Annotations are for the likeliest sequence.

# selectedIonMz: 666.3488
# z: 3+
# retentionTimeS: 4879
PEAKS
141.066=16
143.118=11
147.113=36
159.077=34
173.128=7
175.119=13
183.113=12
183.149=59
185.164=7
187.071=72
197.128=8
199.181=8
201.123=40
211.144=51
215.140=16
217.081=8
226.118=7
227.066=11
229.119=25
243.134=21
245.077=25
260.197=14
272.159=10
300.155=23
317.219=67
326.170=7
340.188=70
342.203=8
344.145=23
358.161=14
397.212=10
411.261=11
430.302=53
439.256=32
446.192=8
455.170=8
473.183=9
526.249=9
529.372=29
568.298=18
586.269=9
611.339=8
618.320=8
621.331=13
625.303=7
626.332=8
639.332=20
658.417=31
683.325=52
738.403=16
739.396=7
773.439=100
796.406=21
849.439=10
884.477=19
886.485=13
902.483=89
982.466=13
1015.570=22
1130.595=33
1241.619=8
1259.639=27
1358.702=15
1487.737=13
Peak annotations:
  147.113 y1+
  260.197 y2+
  317.219 y3+
  430.302 y4+
  529.372 y5+
  658.417 y6+
  773.439 y7+
  902.483 y8+
  1015.570 y9+
  1130.595 y10+
  1259.639 y11+
  1358.702 y12+
  1487.737 y13+
  849.439 y15++
  187.071 b2+
  300.155 b3+
  397.212 b4+
  639.332 b6+
  738.403 b7+
  982.466 b9+
  884.477 y8-H2O+
  1241.619 y11-H2O+
  621.331 b6-H2O+
  159.077 a2+
  272.159 a3+
  611.339 a6+
  183.149 int. LP-CO
  201.123 int. EV-CO
  211.144 int. LP
  215.140 int. EL-CO
  217.081 int. ED-CO
  227.066 int. ED-H2O
  229.119 int. EV
  243.134 int. EL
  245.077 int. ED
  340.188 int. ELP
  342.203 int. LEV
  344.145 int. VED
  358.161 int. EVE
  439.256 int. PLEV
  568.298 int. PLEVE
  683.325 int. PLEVED
Shortlist:
* GELPLEVEDLEDEVLGLK	99%
Modifications: none
Elemental formula: C88H145N19O33
Monoisotopic mass: 1996.0252 Da
Precursor mass error: -0.3 ppm
Matched intensity: 85%
From protein: C4-type zinc ribbon domain-containing protein (SAMN05192540_0260, A0A1H4JD44)
Neutral mass: 1996.025 Da
Residues whose order the peaks leave open: G1-E2

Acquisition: organism=Maribacter sp. MAR_2009_72. Recorded for this sample: strain: MAR_2009_72 (DSM 29384); material: cells; medium: HaHa_100V with 0.3 g/L casamino acids; treatment: galactose; dose: 2 g/L; time: harvest at OD600 0.25. The sample was digested using trypsin. Instrument used: Q Exactive HF. Fragmentation used: HCD.